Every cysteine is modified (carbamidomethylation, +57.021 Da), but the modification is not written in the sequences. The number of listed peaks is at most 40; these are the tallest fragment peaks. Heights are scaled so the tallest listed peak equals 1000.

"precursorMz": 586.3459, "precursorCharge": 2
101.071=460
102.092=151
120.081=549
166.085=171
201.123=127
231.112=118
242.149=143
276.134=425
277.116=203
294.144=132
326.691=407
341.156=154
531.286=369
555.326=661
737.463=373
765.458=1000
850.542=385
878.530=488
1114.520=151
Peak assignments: y1 +F 166.085 | y2 +Q 294.144 | b5 555.326 | b6(2+) +P 326.691 | b7 +L 765.458 | y2-H2O 276.134 | y2-NH3 277.116 | a7 737.463 | internal LQ 242.149 | immonium Q 101.071 | immonium F 120.081
ID: VRDLAPLLQF (near certain, 99%)
Modified residues: none | Mass error: +1.0 ppm | Explained intensity: 70% | Bond coverage: 5 of 9 | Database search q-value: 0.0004 | Stretches of unproven order: V1-A5

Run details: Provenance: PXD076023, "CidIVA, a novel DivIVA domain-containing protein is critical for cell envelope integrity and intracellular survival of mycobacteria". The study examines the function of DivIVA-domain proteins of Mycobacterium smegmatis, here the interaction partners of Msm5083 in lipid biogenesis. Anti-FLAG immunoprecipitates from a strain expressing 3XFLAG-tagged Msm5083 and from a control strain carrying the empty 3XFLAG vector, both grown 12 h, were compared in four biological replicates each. The peptides come from proteins digested with trypsin. Measured on orbitrap (HCD).